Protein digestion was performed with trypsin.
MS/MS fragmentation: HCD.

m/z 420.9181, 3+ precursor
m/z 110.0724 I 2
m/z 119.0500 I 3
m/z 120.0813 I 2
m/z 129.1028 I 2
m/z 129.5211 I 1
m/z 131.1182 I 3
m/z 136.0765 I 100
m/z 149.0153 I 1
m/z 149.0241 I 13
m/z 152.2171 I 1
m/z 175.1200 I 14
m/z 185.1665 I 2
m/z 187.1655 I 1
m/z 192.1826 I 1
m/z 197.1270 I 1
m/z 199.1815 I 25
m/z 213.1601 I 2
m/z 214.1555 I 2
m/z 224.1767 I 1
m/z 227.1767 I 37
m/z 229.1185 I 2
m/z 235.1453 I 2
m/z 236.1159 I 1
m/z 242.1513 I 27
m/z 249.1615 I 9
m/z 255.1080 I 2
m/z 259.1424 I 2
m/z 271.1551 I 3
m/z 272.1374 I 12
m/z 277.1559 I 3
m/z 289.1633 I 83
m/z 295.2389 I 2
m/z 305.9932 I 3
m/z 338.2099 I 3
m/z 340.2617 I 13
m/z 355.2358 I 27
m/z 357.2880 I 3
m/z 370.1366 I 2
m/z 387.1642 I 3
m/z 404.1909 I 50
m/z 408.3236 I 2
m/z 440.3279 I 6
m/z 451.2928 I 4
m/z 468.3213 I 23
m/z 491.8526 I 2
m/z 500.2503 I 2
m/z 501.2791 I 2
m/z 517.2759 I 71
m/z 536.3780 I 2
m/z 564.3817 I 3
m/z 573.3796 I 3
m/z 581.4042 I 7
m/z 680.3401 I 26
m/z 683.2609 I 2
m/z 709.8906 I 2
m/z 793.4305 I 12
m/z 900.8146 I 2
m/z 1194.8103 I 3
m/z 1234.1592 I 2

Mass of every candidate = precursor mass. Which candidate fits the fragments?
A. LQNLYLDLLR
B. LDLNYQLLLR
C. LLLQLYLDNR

Which one? C, LLLQLYLDNR. Matched b and y ions stand at 2 for A, 2 for B and 11 for C.

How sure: 99%
Fragment assignments: 175.1200 = y(1) | 289.1633 = y(2) | 404.1909 = y(3) | 517.2759 = y(4) | 259.1424 = y(4)++ | 680.3401 = y(5) | 793.4305 = y(6) | 227.1767 = b(2) | 340.2617 = b(3) | 468.3213 = b(4) | 581.4042 = b(5) | 271.1551 = y(2)-H2O | 272.1374 = y(2)-NH3 | 387.1642 = y(3)-NH3 | 500.2503 = y(4)-NH3 | 451.2928 = b(4)-NH3 | 564.3817 = b(5)-NH3 | 199.1815 = a(2) | 440.3279 = a(4) | 214.1555 = internal LQ-CO | 229.1185 = internal LD | 242.1513 = internal LQ | 249.1615 = internal LY-CO | 277.1559 = internal LY | 355.2358 = internal LLQ | 136.0765 = Imm-Y